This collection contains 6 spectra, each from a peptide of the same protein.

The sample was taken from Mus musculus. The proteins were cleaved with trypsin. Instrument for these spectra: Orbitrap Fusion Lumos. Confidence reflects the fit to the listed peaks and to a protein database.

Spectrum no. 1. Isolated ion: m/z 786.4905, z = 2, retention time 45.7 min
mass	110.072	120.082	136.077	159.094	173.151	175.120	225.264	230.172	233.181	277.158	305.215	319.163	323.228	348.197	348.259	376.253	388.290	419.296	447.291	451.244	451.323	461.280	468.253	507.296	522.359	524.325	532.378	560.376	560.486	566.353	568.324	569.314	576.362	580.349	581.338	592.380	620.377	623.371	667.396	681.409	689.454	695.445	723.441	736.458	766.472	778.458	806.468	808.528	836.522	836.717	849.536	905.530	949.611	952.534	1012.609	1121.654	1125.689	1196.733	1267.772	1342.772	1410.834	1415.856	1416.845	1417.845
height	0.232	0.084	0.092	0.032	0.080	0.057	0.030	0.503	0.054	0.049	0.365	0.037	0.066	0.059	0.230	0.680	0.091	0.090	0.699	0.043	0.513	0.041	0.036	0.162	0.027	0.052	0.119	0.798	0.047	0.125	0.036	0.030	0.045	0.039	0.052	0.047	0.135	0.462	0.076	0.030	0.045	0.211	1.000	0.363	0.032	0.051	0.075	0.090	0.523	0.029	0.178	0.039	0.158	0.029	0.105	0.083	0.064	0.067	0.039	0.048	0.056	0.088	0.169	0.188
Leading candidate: (tmtpro)-AALYIIGDK(tmtpro)
Est. probability: 99%
Peak labels: 723.44 is b4+; 560.38 is b3+; 447.29 is b2+; 376.25 is b1+; 836.52 is b5+; 451.32 is y1+; 623.37 is y3+; 305.22 is intact tag; 736.46 is y4+; 348.26 is a1+; 695.45 is a4+; 849.54 is y5+; 949.61 is b6+; 566.35 is y2+; 532.38 is a3+; 1012.61 is y6+; 136.08 is imm(Y); 419.30 is a2+; 808.53 is a5+; 1121.65 is b8+; 1196.73 is y8+; 1125.69 is y7+; 348.20 is internal ALY; 277.16 is internal LY; 461.28 is internal ALYI
Looks chimeric with: (tmtpro)-AMLWVSEK(tmtpro), 2+, precursor 786.46. Ions: 507.30 is b2+; 620.38 is b3+; 667.40 is y3+; 766.47 is y4+; 905.53 is b5+

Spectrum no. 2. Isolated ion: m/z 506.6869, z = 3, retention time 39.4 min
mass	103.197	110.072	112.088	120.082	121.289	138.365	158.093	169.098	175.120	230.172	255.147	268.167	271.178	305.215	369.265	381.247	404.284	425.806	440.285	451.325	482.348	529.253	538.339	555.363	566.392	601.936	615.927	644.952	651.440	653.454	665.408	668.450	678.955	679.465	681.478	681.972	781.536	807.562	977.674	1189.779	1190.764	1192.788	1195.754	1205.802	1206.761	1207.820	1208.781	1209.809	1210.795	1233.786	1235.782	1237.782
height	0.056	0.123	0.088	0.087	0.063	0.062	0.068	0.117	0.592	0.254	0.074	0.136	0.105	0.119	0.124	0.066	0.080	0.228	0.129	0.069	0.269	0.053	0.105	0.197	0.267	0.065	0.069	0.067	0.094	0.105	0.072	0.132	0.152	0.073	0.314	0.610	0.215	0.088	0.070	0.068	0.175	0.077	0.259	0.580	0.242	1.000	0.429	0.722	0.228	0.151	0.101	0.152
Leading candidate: (tmtpro)-K(tmtpro)LLPAVLR
Est. probability: 99%
Peak labels: 175.12 is y1+; 482.35 is b3++; 566.39 is b5++; 425.81 is b2++; 781.54 is y7+; 555.36 is y5+; 268.17 is internal PAV; 668.45 is y6+; 369.27 is b1++; 305.22 is intact tag; 538.34 is y5-NH3+; 271.18 is y2-NH3+; 112.09 is imm(R-NH3); 615.93 is b6++; 158.09 is y1-NH3+

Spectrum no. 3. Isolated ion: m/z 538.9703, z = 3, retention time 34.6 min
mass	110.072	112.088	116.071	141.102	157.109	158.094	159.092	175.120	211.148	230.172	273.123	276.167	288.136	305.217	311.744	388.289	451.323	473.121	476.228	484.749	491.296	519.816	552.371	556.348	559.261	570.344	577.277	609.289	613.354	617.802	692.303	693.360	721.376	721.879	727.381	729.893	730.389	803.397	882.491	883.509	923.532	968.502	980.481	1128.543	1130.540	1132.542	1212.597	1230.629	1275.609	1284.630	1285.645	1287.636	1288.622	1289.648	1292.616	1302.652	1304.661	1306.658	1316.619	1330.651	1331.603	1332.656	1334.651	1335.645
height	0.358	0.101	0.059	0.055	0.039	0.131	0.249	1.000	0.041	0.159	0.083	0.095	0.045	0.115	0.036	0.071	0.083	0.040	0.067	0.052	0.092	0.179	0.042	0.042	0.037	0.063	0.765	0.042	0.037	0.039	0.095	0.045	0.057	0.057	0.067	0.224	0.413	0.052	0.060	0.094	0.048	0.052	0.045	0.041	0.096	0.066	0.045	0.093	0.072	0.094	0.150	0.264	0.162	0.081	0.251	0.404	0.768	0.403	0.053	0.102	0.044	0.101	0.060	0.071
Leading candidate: (tmtpro)-WK(tmtpro)DTWDR
Est. probability: 98%
Peak labels: 175.12 is y1+; 577.28 is y4+; 159.09 is imm(W); 519.82 is b3++; 158.09 is y1-NH3+; 305.22 is intact tag; 112.09 is imm(R-NH3); 692.30 is y5+; 491.30 is b1+; 273.12 is y2-NH3+; 476.23 is y3+; 570.34 is b4++; 157.11 is y1-H2O+; 559.26 is y4-H2O+

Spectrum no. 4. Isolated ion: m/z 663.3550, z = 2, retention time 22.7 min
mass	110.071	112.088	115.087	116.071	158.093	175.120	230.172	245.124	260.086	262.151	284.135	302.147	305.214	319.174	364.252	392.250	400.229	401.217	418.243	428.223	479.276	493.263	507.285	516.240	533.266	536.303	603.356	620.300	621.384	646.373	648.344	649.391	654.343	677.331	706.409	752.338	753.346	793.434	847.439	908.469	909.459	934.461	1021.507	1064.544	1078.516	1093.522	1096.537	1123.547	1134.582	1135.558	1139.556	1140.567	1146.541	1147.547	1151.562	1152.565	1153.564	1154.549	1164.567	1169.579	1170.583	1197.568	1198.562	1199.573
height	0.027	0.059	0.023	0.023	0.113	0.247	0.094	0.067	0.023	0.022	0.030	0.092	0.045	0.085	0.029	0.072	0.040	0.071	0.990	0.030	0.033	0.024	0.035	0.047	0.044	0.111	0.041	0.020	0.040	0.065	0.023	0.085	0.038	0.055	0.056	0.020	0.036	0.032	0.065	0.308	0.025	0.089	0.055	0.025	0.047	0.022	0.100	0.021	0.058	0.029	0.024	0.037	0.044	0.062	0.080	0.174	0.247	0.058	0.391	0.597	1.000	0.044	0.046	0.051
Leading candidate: (tmtpro)-SSGLGSDVGSR
Est. probability: 99%
Peak labels: 418.24 is y4+; 908.47 is b7+; 175.12 is y1+; 158.09 is y1-NH3+; 536.30 is b3+; 302.15 is y3-NH3+; 934.46 is y10+; 649.39 is b4+; 319.17 is y3+; 392.25 is b1+; 401.22 is y4-NH3+; 245.12 is y2-NH3+; 847.44 is y9+; 112.09 is imm(R-NH3); 706.41 is b5+; 677.33 is y7+; 516.24 is y5-NH3+; 305.21 is intact tag; 533.27 is y5+; 400.23 is y4-H2O+; 654.34 is p-H2O++; 479.28 is b2+; 793.43 is b6+; 364.25 is a1+; 1064.54 is b9+; 262.15 is y2+; 620.30 is y6+

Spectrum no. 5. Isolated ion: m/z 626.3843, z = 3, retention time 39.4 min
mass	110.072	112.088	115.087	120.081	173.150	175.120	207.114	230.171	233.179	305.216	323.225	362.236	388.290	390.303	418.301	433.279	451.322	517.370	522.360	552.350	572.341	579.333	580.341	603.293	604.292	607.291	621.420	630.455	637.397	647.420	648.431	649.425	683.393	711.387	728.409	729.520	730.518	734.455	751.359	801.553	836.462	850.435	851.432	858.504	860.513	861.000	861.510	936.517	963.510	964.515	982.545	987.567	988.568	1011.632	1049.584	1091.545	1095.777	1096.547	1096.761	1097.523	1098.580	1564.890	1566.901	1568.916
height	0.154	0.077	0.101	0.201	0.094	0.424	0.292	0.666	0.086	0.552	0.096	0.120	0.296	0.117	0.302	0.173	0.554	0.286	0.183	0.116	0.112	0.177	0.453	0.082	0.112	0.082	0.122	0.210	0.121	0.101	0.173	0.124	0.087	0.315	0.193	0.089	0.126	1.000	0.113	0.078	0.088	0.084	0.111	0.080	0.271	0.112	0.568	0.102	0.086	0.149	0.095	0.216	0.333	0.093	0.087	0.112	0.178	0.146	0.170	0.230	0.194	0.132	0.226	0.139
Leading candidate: (tmtpro)-GAFMK(tmtpro)PWK(tmtpro)
Est. probability: 99%
Peak labels: 734.46 is y3+; 451.32 is y1+; 305.22 is intact tag; 580.34 is b3+; 711.39 is b4+; 120.08 is imm(F); 433.28 is b2+; 637.40 is y2+; 362.24 is b1+; 552.35 is a3+; 572.34 is b5++; 683.39 is a4+

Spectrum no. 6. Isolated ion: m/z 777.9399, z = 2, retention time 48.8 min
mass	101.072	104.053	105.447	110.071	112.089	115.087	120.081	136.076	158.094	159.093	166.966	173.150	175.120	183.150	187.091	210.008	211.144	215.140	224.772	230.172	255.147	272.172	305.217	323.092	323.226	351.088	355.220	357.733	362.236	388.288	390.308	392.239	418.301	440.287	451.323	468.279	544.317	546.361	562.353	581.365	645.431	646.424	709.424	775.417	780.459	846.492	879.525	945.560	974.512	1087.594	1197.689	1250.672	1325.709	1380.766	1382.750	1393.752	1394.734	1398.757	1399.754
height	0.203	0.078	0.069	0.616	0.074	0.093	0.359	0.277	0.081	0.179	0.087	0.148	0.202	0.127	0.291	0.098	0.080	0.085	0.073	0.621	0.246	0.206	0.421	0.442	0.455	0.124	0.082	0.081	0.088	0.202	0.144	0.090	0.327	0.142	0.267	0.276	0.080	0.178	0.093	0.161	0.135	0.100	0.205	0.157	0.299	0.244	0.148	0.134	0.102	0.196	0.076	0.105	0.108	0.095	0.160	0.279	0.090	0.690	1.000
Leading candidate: (tmtpro)-YLQAVVSSMPR
Est. probability: 99%
Peak labels: 305.22 is intact tag; 780.46 is b4+; 136.08 is imm(Y); 468.28 is b1+; 255.15 is y2-NH3+; 272.17 is y2+; 709.42 is b3+; 101.07 is imm(Q); 175.12 is y1+; 1087.59 is y10+; 581.37 is b2+; 775.42 is y7+; 879.53 is b5+; 440.29 is a1+; 974.51 is y9+; 1380.77 is b10+; 158.09 is y1-NH3+; 104.05 is imm(M); 112.09 is imm(R-NH3)

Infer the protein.
Myotubularin-related protein 5 (Sbf1, Q6ZPE2).